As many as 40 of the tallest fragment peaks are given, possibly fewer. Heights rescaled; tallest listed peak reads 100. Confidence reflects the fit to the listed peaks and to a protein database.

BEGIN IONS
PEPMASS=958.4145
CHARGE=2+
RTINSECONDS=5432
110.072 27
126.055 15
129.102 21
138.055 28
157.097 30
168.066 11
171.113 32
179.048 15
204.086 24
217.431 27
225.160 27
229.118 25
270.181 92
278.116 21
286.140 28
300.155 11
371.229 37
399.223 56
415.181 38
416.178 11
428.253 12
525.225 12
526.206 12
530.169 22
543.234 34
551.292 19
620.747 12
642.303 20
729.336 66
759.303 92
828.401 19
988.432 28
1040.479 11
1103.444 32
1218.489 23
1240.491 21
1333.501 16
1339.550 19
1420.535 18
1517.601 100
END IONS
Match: LGVEPSDDDC[+57.0215]VSVQHVC[+57.0215]
Estimated probability: 0.99
PTMs: carbamidomethylation on C10 and carbamidomethylation on C17
Elemental formula: C77H122N22O31S2
Calculated monoisotopic mass: 1914.8088 Da
Precursor error: +3.0 ppm
Explained intensity: 76%
Bond coverage: 14 of 16
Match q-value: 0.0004
Source protein: Hexokinase-1 (HK1, P19367)
Location: 359-375
Species: Homo sapiens
Neutral mass: 1914.814 Da
Stretches of unproven order: L1-G2
Interpreted peaks:
y1 +C[+57.0215]	179.05
y2 +V	278.12
y3 +H	415.18
y4 +Q	543.23
y5 +V	642.30
y6 +S	729.34
y7 +V	828.40
y8 +C[+57.0215]	988.43
y10 +DD	1218.49
y11 +D	1333.50
y12 +S	1420.54
y13 +P	1517.60
y13^2+	759.30
b2 +LG	171.11
b3 +V	270.18
b4 +E	399.22
y4-18	525.23
y4-17	526.21
a4	371.23
int. GV-28	129.10
int. GV	157.10
int. VE	229.12
int. GVE	286.14
int. PSDDD	530.17
immonium H	110.07

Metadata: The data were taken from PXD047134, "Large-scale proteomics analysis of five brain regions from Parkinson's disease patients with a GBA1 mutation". The sample was obtained from Homo sapiens. The sample: material: brain tissue; clinical group: idiopathic Parkinson's disease. Protease used: trypsin. These are HCD spectra acquired on Q Exactive HF.